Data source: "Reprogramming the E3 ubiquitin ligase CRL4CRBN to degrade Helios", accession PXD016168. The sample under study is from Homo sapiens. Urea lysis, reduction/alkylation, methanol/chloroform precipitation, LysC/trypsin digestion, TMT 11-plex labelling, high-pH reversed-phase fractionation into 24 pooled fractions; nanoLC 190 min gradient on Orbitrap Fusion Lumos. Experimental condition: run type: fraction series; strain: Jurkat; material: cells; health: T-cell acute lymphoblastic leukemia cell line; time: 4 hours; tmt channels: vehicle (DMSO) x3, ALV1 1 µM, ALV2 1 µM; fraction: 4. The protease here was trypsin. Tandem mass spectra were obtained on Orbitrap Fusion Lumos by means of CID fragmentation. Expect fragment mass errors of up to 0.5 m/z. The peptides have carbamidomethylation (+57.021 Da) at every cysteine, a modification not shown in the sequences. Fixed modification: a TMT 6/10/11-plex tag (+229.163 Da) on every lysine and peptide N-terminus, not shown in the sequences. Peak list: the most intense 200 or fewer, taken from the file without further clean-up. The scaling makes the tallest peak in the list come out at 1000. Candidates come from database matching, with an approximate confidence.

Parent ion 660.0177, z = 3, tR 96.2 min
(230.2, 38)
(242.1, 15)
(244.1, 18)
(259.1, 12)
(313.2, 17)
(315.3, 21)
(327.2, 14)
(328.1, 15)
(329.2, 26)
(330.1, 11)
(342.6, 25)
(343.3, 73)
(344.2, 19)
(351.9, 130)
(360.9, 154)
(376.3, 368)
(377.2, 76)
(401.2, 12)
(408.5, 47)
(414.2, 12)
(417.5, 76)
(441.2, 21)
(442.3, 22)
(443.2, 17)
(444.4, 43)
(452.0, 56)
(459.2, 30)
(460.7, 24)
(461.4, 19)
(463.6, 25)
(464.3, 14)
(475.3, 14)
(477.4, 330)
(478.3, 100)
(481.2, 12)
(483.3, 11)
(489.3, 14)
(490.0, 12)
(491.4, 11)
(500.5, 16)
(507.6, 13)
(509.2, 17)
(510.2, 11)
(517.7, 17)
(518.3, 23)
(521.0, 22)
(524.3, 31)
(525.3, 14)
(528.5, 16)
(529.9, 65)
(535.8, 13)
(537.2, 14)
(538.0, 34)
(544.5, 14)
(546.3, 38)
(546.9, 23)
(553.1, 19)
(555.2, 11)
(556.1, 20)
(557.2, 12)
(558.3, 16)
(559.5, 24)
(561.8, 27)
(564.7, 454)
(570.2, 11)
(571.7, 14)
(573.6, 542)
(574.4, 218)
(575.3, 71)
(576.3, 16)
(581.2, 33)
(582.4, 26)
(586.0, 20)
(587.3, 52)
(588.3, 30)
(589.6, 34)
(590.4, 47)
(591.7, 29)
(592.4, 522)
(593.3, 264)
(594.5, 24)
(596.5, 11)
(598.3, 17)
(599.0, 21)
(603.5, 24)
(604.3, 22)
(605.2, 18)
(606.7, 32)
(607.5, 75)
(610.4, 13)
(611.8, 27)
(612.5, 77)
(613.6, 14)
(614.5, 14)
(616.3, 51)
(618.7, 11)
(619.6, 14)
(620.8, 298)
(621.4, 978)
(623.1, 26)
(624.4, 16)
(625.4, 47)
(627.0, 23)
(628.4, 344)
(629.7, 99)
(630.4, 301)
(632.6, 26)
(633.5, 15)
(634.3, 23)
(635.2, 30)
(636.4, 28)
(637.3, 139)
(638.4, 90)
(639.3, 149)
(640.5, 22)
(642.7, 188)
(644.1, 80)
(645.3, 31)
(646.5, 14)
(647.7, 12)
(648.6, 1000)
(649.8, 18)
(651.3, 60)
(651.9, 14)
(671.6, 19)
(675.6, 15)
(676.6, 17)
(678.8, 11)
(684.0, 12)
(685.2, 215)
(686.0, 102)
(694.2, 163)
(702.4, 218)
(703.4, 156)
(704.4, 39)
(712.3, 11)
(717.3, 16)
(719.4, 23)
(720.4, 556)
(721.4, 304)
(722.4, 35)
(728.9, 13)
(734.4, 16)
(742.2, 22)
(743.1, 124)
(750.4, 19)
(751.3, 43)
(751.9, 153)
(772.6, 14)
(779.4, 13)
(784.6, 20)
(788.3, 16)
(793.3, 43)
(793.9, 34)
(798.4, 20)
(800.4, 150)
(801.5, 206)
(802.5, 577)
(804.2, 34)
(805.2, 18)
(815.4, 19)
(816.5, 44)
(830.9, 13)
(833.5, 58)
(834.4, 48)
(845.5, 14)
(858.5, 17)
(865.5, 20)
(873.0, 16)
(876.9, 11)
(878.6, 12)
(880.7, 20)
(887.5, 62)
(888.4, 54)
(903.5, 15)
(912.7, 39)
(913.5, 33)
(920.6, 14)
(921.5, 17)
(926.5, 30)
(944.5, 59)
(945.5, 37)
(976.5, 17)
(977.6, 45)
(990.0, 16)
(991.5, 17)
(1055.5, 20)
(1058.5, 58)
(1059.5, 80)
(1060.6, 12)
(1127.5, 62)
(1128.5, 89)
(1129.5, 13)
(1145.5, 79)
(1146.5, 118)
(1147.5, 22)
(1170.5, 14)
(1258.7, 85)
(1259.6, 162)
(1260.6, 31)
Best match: MYIYSGNSLQDTK
Certainty: 0.99
Alternative assignments: nothing close
Modifications: only the fixed ones; Molecular formula: C82[13C]8H142N18[15N]2O27S; Theoretical neutral mass: 1977.0283 Da; Explained intensity: 35%; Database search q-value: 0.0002; Taxon: Homo sapiens; Precursor neutral mass: 1977.031 Da
Identified fragments: 376.3 is y1+ +K | 477.4 is y2+ +T | 592.4 is y3+ +D | 720.4 is y4+ +Q | 360.9 is y4++ | 833.5 is y5+ +L | 546.3 is y8++ +GNS | 524.3 is b2+ +MY | 637.3 is b3+ +I | 800.4 is b4+ +Y | 887.5 is b5+ +S | 944.5 is b6+ +G | 1058.5 is b7+ +N | 1145.5 is b8+ +S | 573.6 is b8++ | 1258.7 is b9+ +L | 629.7 is b9++ | 694.2 is b10++ +Q | 702.4 is y4-H2O+ | 816.5 is y5-NH3+ | 926.5 is b6-H2O+ | 1128.5 is b8-NH3+ | 620.8 is b9-H2O++ | 377.2 is y1+ 13C | 478.3 is y2+ 13C | 525.3 is b2+ 13C | 593.3 is y3+ 13C | 721.4 is y4+ 13C | 945.5 is b6+ 13C | 1129.5 is b8-NH3+ 13C